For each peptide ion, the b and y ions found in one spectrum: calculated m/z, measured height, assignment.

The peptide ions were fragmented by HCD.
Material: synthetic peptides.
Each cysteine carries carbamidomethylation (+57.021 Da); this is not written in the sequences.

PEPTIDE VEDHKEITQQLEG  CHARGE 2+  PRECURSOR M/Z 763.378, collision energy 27
[205.082, 10] (y(2));
[229.118, 10] (b(2));
[318.166, 21] (y(3));
[344.145, 7] (b(3));
[446.225, 14] (y(4));
[476.740, 3] (b(8)^2);
[481.204, 10] (b(4));
[540.770, 17] (b(9)^2);
[574.283, 10] (y(5));
[591.809, 7] (y(10)^2);
[604.799, 90] (b(10)^2);
[609.299, 14] (b(5));
[649.323, 14] (y(11)^2);
[661.341, 100] (b(11)^2);
[675.331, 7] (y(6));
[725.862, 79] (b(12)^2);
[738.342, 17] (b(6));
[851.426, 45] (b(7));
[952.473, 17] (b(8));
[1045.552, 10] (y(9));
[1080.532, 24] (b(9));
[1208.591, 34] (b(10));
[1321.675, 10] (b(11))

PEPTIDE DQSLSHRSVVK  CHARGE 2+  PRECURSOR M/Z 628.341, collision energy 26
[147.113, 19] (y(1));
[244.093, 17] (b(2));
[246.181, 23] (y(2));
[331.125, 12] (b(3));
[432.282, 6] (y(4));
[456.220, 9] (b(8)^2);
[463.283, 5] (y(8)^2);
[505.754, 34] (b(9)^2);
[506.799, 20] (y(9)^2);
[555.289, 78] (b(10)^2);
[570.828, 100] (y(10)^2);
[588.383, 7] (y(5));
[668.300, 2] (b(6));
[725.442, 10] (y(6));
[812.474, 29] (y(7));
[824.401, 3] (b(7));
[925.558, 8] (y(8));
[1010.501, 20] (b(9));
[1012.590, 21] (y(9));
[1109.570, 18] (b(10))

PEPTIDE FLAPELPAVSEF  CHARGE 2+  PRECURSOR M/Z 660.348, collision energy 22
[166.086, 43] (y(1));
[261.160, 23] (b(2));
[295.129, 10] (y(2));
[332.197, 20] (b(3));
[382.161, 36] (y(3));
[481.229, 6] (y(4));
[552.266, 2] (y(5));
[558.292, 11] (b(5));
[649.319, 100] (y(6));
[671.376, 80] (b(6));
[762.403, 6] (y(7));
[768.429, 4] (b(7));
[839.466, 24] (b(8));
[938.535, 59] (b(9));
[988.499, 23] (y(9));
[1025.567, 18] (b(10));
[1059.536, 5] (y(10));
[1154.609, 20] (b(11))

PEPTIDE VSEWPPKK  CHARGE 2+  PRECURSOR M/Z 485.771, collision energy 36
[147.113, 6] (y(1));
[187.108, 10] (b(2));
[235.160, 2] (y(4)^2);
[275.208, 9] (y(2));
[372.261, 18] (y(3));
[436.237, 1] (y(7)^2);
[469.313, 100] (y(4));
[655.393, 16] (y(5));
[784.435, 5] (y(6));
[871.467, 24] (y(7))

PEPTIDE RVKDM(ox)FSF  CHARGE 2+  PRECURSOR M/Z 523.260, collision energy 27
[166.086, 33] (y(1));
[253.118, 50] (y(2));
[397.205, 50] (b(6)^2);
[440.721, 100] (b(7)^2);
[499.299, 33] (b(4));
[646.334, 17] (b(5));
[793.403, 33] (b(6))

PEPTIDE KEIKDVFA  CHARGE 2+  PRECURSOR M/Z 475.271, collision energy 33
[237.123, 100] (y(2));
[258.145, 15] (b(2));
[290.160, 7] (y(5)^2);
[307.679, 7] (b(5)^2);
[336.192, 2] (y(3));
[357.213, 28] (b(6)^2);
[371.229, 22] (b(3));
[430.747, 13] (b(7)^2);
[499.324, 13] (b(4));
[579.314, 30] (y(5));
[614.351, 24] (b(5));
[692.398, 20] (y(6));
[713.419, 52] (b(6));
[821.440, 15] (y(7));
[860.488, 9] (b(7))

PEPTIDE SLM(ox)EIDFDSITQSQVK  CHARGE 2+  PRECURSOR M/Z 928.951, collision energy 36
[147.113, 23] (y(1));
[201.123, 37] (b(2));
[246.181, 22] (y(2));
[348.159, 57] (b(3));
[374.240, 14] (y(3));
[461.272, 87] (y(4));
[477.201, 70] (b(4));
[589.330, 37] (y(5));
[690.378, 100] (y(6));
[803.462, 19] (y(7));
[890.494, 47] (y(8));
[1005.521, 43] (y(9));
[1152.589, 37] (y(10));
[1267.616, 70] (y(11));
[1380.701, 19] (y(12));
[1509.743, 5] (y(13))

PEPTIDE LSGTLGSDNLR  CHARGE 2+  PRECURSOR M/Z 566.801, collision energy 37
[175.119, 24] (y(1));
[201.123, 82] (b(2));
[387.709, 16] (y(7)^2);
[402.246, 27] (y(3));
[517.273, 6] (y(4));
[604.305, 8] (y(5));
[661.326, 100] (y(6));
[774.410, 47] (y(7));
[875.458, 5] (y(8));
[932.480, 40] (y(9));
[1019.512, 40] (y(10))

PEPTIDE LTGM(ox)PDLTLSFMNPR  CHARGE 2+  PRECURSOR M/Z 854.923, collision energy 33
[175.119, 4] (y(1));
[215.139, 6] (b(2));
[272.160, 17] (b(3));
[386.215, 6] (y(3));
[419.196, 20] (b(4));
[517.255, 6] (y(4));
[631.276, 4] (b(6));
[645.829, 8] (y(11)^2);
[664.324, 11] (y(5));
[744.360, 2] (b(7));
[751.356, 23] (y(6));
[864.440, 20] (y(7));
[965.487, 34] (y(8));
[1078.571, 19] (y(9));
[1193.598, 8] (y(10));
[1290.651, 100] (y(11));
[1494.708, 3] (y(13))

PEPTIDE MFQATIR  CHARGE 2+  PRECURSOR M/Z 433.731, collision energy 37
[175.119, 49] (y(1));
[279.116, 7] (b(2));
[288.203, 9] (y(2));
[389.251, 19] (y(3));
[407.175, 3] (b(3));
[460.288, 73] (y(4));
[588.346, 100] (y(5));
[735.415, 54] (y(6))

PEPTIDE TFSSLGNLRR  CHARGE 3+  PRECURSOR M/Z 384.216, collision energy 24
[175.119, 3] (y(1));
[249.123, 5] (b(2));
[308.188, 2] (y(5)^2);
[364.730, 2] (y(6)^2);
[408.246, 9] (y(7)^2);
[451.762, 100] (y(8)^2);
[525.296, 16] (y(9)^2)